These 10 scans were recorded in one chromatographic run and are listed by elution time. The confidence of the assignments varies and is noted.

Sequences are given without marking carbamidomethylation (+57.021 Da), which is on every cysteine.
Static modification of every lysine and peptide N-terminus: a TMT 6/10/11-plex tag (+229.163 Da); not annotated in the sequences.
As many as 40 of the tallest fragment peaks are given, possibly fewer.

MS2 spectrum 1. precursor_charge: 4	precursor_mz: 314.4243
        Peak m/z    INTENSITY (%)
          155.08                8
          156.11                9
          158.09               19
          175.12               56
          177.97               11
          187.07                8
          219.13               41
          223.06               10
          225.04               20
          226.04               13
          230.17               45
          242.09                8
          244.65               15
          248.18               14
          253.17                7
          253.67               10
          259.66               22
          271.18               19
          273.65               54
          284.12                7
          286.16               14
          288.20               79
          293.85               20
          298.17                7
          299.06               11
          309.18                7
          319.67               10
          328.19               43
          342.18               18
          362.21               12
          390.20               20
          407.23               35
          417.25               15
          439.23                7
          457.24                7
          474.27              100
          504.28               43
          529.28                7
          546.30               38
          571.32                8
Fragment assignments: y4 = 474.27 | y2 = 288.20 | y1 = 175.12 | b2^2 = 273.65 | tag ion = 230.17 | b2 = 546.30 | b1 = 390.20 | y1-NH3 = 158.09 | y2-NH3 = 271.18 | b3^2 = 342.18 | y3 = 417.25 | y5^2 = 286.16 | a1 = 362.21 | internal PG = 155.08 | y5 = 571.32 | internal GE = 187.07 | internal PGE = 284.12 | y4-NH3 = 457.24 | b2-NH3 = 529.28
Assignment: CRHPGELR with an M+1 precursor (confidence 99%)

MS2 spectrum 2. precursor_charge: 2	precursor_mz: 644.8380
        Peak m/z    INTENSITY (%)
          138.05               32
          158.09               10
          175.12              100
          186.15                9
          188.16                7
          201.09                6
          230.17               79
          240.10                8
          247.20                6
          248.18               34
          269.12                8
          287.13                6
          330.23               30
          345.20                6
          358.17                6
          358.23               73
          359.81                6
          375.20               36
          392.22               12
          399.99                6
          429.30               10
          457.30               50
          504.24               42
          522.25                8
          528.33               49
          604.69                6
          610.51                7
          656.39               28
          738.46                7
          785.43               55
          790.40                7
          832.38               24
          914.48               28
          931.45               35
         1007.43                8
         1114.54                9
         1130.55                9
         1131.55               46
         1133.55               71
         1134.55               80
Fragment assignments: y1 = 175.12 | tag ion = 230.17 | b1 = 358.23 | b5 = 785.43 | b2 = 457.30 | b3 = 528.33 | y4 = 504.24 | y3 = 375.20 | y8 = 931.45 | a1 = 330.23 | b6 = 914.48 | b4 = 656.39 | y7 = 832.38 | a2 = 429.30 | y1-NH3 = 158.09 | internal EA = 201.09 | y3-NH3 = 358.17 | y2-NH3 = 287.13
Assignment: QVAQQ(deam)EAER (confidence 99%)

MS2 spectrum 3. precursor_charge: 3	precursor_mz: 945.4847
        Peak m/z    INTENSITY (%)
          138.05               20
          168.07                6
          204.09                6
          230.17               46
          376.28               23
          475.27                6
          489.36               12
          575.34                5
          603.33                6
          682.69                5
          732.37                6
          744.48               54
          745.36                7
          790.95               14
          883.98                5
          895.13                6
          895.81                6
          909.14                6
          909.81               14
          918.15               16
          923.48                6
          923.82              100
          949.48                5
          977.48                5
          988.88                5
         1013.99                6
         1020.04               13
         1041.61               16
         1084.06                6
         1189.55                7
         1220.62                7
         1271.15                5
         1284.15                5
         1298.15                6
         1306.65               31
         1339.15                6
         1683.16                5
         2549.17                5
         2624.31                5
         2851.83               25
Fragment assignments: parent-CH4SO^3 = 923.82 | y5 = 744.48 | tag ion = 230.17 | y1 = 376.28 | y8 = 1041.61 | y14^2 = 790.95 | y2 = 489.36 | b10-CH4SO = 1189.55 | b5 = 732.37 | b3 = 475.27 | b4 = 603.33 | b8 = 977.48 | a4 = 575.34 | a8 = 949.48
Assignment: TGSQEGTSM(ox)EGSRPAAPAEPGTLK with an M+1 precursor (confidence 85%); other (confidence 15%)

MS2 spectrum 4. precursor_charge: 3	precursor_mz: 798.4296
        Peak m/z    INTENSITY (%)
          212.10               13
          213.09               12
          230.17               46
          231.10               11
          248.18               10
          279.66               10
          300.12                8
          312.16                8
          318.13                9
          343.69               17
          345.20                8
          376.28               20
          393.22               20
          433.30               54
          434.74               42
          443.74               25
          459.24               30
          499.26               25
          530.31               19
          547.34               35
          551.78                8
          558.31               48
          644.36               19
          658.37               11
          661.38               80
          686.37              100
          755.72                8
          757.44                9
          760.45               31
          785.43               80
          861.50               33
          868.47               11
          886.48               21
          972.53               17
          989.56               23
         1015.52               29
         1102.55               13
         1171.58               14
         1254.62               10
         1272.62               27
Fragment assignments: b4 = 686.37 | y4 = 661.38 | b5 = 785.43 | y2 = 433.30 | b3 = 558.31 | tag ion = 230.17 | y3 = 547.34 | y6 = 861.50 | y5 = 760.45 | b2 = 459.24 | b7 = 1015.52 | b10-H2O = 1272.62 | y7 = 989.56 | b6 = 886.48 | y1 = 376.28 | a3 = 530.31 | y4-NH3 = 644.36 | y7-NH3 = 972.53 | b9-H2O = 1171.58 | b8 = 1102.55 | internal TE-H2O = 213.09 | a4 = 658.37 | internal TE = 231.10 | b6-H2O = 868.47 | internal TES = 318.13 | a5 = 757.44 | b1 = 345.20 | internal TES-H2O = 300.12
Assignment: DNVQVTESSTIQTVNNGK with an M+1 precursor (confidence 99%)

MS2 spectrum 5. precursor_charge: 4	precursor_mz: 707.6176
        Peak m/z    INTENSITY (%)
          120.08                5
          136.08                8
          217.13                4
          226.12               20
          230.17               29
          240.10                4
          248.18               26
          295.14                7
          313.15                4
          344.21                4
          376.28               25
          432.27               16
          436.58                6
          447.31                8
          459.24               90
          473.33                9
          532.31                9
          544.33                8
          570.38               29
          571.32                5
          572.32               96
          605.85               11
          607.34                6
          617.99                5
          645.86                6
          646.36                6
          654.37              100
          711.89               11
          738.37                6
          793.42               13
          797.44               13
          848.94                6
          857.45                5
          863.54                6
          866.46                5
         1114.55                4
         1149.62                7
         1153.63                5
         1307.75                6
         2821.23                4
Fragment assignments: y9^2 = 654.37 | b3 = 572.32 | b2 = 459.24 | tag ion = 230.17 | y3 = 570.38 | y1 = 376.28 | internal PQ = 226.12 | y5^2 = 432.27 | b5 = 797.44 | y11^2 = 793.42 | y8^2 = 605.85 | y10^2 = 711.89 | y7^2 = 532.31 | y2 = 473.33 | imm Y = 136.08 | a3 = 544.33 | internal PQS-H2O = 295.14 | internal PFAEHR = 738.37 | y9-NH3^2 M+1 = 646.36 | y12-NH3^2 = 848.94 | y9-NH3^2 = 645.86 | y9 = 1307.75 | y5 = 863.54 | y9^3 = 436.58 | imm F = 120.08 | b6-H2O = 866.46 | y12^2 = 857.45 | internal PQS = 313.15 | b1 = 344.21 | b8 = 1114.55
Assignment: NDIPQSTEQYDPFAEHRPPK (confidence 99%)

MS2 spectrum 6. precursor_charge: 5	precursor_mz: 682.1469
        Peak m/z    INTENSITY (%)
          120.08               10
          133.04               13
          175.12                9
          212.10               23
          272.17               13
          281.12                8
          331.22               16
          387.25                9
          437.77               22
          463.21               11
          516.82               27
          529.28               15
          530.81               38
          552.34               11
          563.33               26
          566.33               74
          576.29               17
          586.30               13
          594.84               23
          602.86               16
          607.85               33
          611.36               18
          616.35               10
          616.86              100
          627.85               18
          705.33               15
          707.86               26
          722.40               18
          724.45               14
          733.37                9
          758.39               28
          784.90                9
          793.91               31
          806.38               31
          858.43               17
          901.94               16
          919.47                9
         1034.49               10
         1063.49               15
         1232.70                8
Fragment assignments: b7^2 = 616.86 | b6^2 = 566.33 | b5^2 = 530.81 | b7-H2O^2 = 607.85 | y14^2 = 793.91 | y13^2 = 758.39 | y12^2 = 707.86 | y10^2 = 563.33 | internal PN = 212.10 | b4^2 = 437.77 | y11^2 = 627.85 | b9^2 = 722.40 | y5-NH3 = 611.36 | y15^2 = 858.43 | y16^2 = 901.94 | y6-NH3 = 724.45 | y2 = 272.17 | imm C(cam) = 133.04 | y14-H2O^2 = 784.90 | y1 = 175.12 | b3^2 = 387.25 | b7 = 1232.70
Assignment: KGETWATPNCSEATCEGNNVISLRPR with an M+1 precursor (confidence 99%)

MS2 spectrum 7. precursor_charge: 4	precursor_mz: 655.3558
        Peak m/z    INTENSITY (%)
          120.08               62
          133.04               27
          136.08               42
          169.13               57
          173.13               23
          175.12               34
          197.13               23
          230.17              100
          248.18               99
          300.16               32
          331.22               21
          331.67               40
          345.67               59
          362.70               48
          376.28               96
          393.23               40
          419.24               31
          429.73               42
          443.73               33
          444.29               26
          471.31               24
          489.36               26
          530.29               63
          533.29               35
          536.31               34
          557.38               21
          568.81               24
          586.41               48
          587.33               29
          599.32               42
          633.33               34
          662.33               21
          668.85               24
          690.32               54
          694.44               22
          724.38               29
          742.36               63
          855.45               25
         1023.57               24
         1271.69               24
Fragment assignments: tag ion = 230.17 | b2 = 530.29 | imm F = 120.08 | b3^2 = 345.67 | b3 = 690.32 | imm Y = 136.08 | b1 = 393.23 | y1 = 175.12 | b5^2 = 443.73 | imm C(cam) = 133.04 | y4 = 444.29 | y11 = 1271.69 | y9 = 1023.57 | y6 = 694.44 | y5 = 557.38 | a3 = 662.33
Assignment: YHCPVLFTVFTNNTHIVAVR with an M+1 precursor (confidence 99%)

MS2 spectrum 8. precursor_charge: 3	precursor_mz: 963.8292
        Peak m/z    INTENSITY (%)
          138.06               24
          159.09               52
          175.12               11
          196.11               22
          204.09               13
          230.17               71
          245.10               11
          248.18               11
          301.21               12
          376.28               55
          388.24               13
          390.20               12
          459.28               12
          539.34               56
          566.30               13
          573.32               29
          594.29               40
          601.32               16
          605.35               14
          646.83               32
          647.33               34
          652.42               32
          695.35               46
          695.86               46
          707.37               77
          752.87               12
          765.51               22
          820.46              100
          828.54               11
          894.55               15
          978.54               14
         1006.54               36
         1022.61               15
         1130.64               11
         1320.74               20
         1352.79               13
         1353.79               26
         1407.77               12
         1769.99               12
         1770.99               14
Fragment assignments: b5 = 820.46 | b4 = 707.37 | tag ion = 230.17 | y2 = 539.34 | y1 = 376.28 | imm W = 159.09 | b3 = 594.29 | b6 = 1006.54 | y3 = 652.42 | y4 = 765.51 | y10 = 1320.74 | y7 = 1022.61 | y5 = 894.55 | a6 = 978.54 | a3 = 566.30 | b1 = 390.20 | y11 = 1407.77
Assignment: CGFLLWCM(ox)APSPSNGAELLYK with an M+1 precursor (confidence 80%); CGFLLWCMAP(ox)SPSNGAELLYK with an M+1 precursor (confidence 5%)
Same sequence; the site is what is uncertain.

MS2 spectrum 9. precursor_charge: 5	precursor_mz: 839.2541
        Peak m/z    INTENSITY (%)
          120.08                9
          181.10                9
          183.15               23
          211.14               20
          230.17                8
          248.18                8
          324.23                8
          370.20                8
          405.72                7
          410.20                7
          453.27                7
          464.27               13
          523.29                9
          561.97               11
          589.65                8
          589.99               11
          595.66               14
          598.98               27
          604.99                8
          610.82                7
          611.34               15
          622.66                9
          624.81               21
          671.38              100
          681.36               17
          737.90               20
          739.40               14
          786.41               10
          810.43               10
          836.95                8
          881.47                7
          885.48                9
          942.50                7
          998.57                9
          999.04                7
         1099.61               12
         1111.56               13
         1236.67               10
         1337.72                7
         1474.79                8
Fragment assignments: y6 = 671.38 | internal LP-CO = 183.15 | b9^2 = 624.81 | b11^2 = 737.90 | internal LP = 211.14 | b10^2 = 681.36 | b3 = 611.34 | b4 = 739.40 | b2 = 464.27 | b8 = 1111.56 | y10 = 1099.61 | b5 = 810.43 | y11 = 1236.67 | y7 = 786.41 | imm F = 120.08 | y8 = 885.48 | y9 = 998.57 | tag ion = 230.17 | internal LLP = 324.23 | b11 = 1474.79 | y12 = 1337.72 | b6 = 881.47 | internal PLLE = 453.27
Assignment: SFFQAATEHLLPM(ox)GTALPLLEAQAATHTLVDPITGQR with an M+1 precursor (confidence 60%); SFFQAATEHLLP(ox)MGTALPLLEAQAATHTLVDPITGQR with an M+1 precursor (confidence 15%); SFFQAATEHLLPMGTALP(ox)LLEAQAATHTLVDPITGQR with an M+1 precursor (confidence 15%)
Same sequence; the site is what is uncertain.

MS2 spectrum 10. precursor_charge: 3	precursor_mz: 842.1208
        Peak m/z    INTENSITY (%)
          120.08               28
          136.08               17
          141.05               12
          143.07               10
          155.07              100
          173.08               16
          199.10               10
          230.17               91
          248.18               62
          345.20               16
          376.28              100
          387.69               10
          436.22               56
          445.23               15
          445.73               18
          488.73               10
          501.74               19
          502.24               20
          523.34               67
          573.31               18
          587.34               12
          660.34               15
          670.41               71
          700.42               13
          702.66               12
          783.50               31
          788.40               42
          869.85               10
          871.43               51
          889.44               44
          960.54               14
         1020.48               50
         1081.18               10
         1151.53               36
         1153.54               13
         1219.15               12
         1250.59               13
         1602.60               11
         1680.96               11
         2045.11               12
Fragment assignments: y1 = 376.28 | tag ion = 230.17 | y3 = 670.41 | y2 = 523.34 | b6-H2O = 871.43 | b7 = 1020.48 | b6 = 889.44 | b5 = 788.40 | b8 = 1151.53 | y4 = 783.50 | imm F = 120.08 | b3 = 573.31 | imm Y = 136.08 | b1 = 345.20 | b4 = 660.34 | b9 = 1250.59
Assignment: DLDSQTMMVLVNYIFFK with an M+2 precursor (confidence 98%)

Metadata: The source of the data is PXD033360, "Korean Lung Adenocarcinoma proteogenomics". The sample originates from Homo sapiens. Sample details: material: lung tissue; clinical group: never-smoker lung adenocarcinoma without EGFR or ALK alteration; extract: tryptic peptides, high-pH reversed-phase fraction, global proteome; fraction: 1. The protease here was trypsin. Setup: Q Exactive, HCD.